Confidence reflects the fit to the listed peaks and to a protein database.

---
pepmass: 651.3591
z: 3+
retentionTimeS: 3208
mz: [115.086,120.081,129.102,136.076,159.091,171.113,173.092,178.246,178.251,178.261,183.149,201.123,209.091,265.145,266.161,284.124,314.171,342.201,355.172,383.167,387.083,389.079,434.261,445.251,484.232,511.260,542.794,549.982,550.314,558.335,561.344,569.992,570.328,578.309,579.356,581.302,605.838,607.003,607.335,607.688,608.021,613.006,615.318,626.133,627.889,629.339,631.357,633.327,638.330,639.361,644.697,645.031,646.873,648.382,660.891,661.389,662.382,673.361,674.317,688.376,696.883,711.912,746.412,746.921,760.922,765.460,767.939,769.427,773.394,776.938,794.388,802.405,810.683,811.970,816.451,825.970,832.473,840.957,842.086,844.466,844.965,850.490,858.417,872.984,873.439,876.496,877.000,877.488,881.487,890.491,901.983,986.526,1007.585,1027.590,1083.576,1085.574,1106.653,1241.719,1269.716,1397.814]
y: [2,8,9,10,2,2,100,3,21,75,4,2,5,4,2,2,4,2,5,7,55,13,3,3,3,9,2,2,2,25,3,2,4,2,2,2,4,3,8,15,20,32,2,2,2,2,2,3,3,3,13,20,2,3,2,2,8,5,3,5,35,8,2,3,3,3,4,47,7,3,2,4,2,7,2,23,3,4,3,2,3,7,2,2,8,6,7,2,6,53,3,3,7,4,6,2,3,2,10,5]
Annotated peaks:
y2: 173.092
b4: 383.167
b5: 511.260
b7: 773.394
b11^2: 605.838
b12^2: 662.382
b13^2: 711.912
b14^2: 769.427
b15^2: 825.970
b16^2: 890.491
y3-18: 284.124
y12-17^2: 631.357
y14-17^2: 776.938
b16-18^2: 881.487
a4: 355.172
imm. Y: 136.076
Proposed sequence: ASSHKYVPRAILVDLEPG
P(correct): 99%
Mods: none
Mass error: +1.4 ppm
Share of listed intensity explained: 33%
Backbone bonds with an ion: 9 of 17
Protein match: Tubulin beta-3 chain (TUBB3, Q13509)
Organism: Homo sapiens
Order not fixed by the main ion series: A1-H4, Y6-V7, P8-I11, P17-G18
Further peaks fit a co-eluting peptide: ELRQRLAPLAEDVRGNL (3+), giving y5 558.335, y6 673.361, y7 802.405, y8 873.439, y9 986.526, y10 1083.576

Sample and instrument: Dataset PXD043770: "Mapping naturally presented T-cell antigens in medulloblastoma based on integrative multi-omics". Species: Homo sapiens. Sample conditions: material: brain tumor tissue; clinical group: medulloblastoma; extract: HLA class II immunoprecipitation (Tü39 and L243). No protease was added before measurement. MS2 spectra: HCD, acquired on Orbitrap Fusion Lumos.